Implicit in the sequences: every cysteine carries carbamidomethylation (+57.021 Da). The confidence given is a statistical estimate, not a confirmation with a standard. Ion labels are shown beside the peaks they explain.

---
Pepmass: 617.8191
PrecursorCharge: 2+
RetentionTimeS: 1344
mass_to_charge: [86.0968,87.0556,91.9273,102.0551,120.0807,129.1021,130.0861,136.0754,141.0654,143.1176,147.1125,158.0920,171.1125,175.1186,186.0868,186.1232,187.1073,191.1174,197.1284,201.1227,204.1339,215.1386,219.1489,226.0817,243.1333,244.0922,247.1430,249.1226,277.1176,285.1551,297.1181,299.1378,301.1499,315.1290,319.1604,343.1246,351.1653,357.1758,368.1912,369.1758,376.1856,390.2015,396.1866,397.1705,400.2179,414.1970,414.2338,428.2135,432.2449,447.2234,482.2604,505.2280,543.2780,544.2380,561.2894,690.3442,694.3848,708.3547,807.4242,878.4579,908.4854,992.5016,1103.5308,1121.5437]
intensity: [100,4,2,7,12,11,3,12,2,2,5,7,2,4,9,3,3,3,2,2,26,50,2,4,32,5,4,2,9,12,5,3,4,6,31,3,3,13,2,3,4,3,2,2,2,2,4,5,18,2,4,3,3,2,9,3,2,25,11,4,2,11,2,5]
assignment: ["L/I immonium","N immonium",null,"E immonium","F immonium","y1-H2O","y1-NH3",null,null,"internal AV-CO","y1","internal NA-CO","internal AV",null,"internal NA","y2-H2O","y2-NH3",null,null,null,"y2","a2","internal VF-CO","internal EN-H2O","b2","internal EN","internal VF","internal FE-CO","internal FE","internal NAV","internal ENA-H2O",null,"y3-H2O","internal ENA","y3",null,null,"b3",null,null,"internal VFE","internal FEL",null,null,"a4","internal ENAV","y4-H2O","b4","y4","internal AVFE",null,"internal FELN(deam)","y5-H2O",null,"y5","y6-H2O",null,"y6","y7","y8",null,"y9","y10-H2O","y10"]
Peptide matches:
* IENAVFELN(deam)GK, probability 99%
Mods: deamidation on N9
Formula: C55H87N13O19
Calculated monoisotopic mass: 1233.6241 Da
Mass error: -0.4 ppm
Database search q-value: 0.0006
Organism: Thermoclostridium stercorarium
Neutral mass: 1233.624 Da
Residues the ladder does not order: none

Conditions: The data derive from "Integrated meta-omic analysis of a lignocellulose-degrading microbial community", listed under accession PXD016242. Experimental condition: organism: SEM1b microbial consortium (Ruminiclostridium thermocellum, Coprothermobacter proteolyticus, Methanothermobacter thermautotrophicus and others); material: cells from culture; medium: spruce cellulose medium; time: 18 h. Digestion protease: trypsin. Data were collected with HCD fragmentation on Q Exactive.